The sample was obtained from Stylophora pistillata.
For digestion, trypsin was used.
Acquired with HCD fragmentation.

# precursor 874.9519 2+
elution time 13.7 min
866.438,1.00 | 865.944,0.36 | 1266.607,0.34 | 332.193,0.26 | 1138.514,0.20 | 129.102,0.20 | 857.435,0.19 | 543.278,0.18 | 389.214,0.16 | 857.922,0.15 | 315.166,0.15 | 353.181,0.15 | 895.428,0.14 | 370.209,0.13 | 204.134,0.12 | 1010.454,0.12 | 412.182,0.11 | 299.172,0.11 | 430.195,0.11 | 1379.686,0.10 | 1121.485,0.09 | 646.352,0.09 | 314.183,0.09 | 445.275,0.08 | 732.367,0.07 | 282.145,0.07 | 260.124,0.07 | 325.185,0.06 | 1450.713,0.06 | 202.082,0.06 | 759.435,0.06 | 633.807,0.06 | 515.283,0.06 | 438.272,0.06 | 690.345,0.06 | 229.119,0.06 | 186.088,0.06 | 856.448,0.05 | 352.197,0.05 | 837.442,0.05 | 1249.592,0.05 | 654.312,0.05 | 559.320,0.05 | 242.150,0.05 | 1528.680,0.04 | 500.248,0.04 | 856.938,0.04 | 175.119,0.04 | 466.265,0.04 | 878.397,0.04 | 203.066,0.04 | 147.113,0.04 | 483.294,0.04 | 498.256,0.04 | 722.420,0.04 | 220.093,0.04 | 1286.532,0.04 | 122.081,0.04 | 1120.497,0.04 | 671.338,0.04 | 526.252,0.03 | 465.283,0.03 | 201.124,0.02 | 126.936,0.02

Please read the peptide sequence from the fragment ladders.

The precursor at m/z 874.9519 with charge 2+ has a neutral mass of 1747.889 Da.

Series: y; read from: C-terminus; start: water plus a proton (19.018):
y1 147.113: +128.095 = K
y2 204.134: +57.021 = G
y3 332.193: +128.059 = Q
y4 389.214: +57.021 = G
y 732.367: +343.153 = a stretch of undetermined residues
y 895.428: +163.061 = Y
y 1010.454: +115.026 = D
y 1138.514: +128.060 = Q
y 1266.607: +128.093 = K
y 1379.686: +113.079 = L/I
Subtract the last y ion from the whole peptide (MH+): 369.21 = a stretch of undetermined residues

From the N-terminus, the b series, with one proton (1.007) as its origin:
b2 186.088: +185.081 = tentatively A + N, or G + Q, order unknown
b3 299.172: +113.084 = L/I
b4 370.209: +71.037 = A
b5 483.294: +113.085 = L/I

What the steps support is <gap 185.081>LALKQDY<gap 343.153>GQGK; they leave the rest open. L is written for L/I.

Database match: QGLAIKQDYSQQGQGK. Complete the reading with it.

The gap of 185.081 is QG, calculated 185.080.
The gap of 343.153 is SQQ, calculated 343.149.
Calculated mass 1747.885 Da; observed 1747.889 Da.

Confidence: 0.99
Matched peaks: 129.102 y1-H2O, 147.113 y1, 186.088 b2, 204.134 y2, 242.150 int. GLA, 282.145 b3-NH3, 299.172 b3, 314.183 y3-H2O, 315.166 y3-NH3, 332.193 y3, 352.197 b4-H2O, 353.181 b4-NH3, 370.209 b4, 389.214 y4, 465.283 b5-H2O, 466.265 b5-NH3, 483.294 b5, 500.248 y5-NH3, 633.807 y11^2+, 690.345 y12^2+, 722.420 b7-NH3, 732.367 y7, 837.442 b8-NH3, 865.944 precursor-H2O^2+, 866.438 precursor-NH3^2+, 878.397 y8-NH3, 895.428 y8, 1010.454 y9, 1120.497 y10-H2O, 1121.485 y10-NH3, 1138.514 y10, 1249.592 y11-NH3, 1266.607 y11, 1379.686 y12